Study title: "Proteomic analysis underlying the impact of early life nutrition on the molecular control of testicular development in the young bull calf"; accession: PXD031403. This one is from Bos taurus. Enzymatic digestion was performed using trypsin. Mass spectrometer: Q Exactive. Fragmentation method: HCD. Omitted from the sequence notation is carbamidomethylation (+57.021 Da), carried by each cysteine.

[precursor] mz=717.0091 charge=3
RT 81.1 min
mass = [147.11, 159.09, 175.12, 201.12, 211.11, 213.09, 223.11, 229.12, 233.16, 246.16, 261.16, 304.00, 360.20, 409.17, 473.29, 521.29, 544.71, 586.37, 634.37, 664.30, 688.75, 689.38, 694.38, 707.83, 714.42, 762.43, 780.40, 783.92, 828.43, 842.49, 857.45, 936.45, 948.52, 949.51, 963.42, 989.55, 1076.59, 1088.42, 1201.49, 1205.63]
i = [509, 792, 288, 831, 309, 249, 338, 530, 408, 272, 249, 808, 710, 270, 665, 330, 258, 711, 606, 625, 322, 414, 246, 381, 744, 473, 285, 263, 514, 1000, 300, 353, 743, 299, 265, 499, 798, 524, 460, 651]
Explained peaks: 159.09 (imm W), 948.52 (y8), 634.37 (y6), 1088.42 (b10), 147.11 (y1), 762.43 (y7), 1201.49 (b11), 521.29 (y5), 544.71 (b10(2+))
Best candidate: KDPTGM(+15.99)DPDDIWQLSSSLK
Confidence in the match: 90%
Mods: oxidation on M6; Elemental formula: C92H145N23O34S; Calculated monoisotopic mass: 2148.0045 Da; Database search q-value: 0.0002; From protein: Signal peptidase complex subunit 2 (SPCS2, E1BEI2); Taxon: Bos taurus; Neutral mass: 2148.005 Da; Order not fixed by the main ion series: K1-D10, S15-L18
Likely also present: EVESFQQLLNAR, 2+, precursor 717.37. Ions: 175.12 (y1), 229.12 (b2), 246.16 (y2), 360.20 (y3), 473.29 (y4), 586.37 (y5), 842.49 (y7), 989.55 (y8)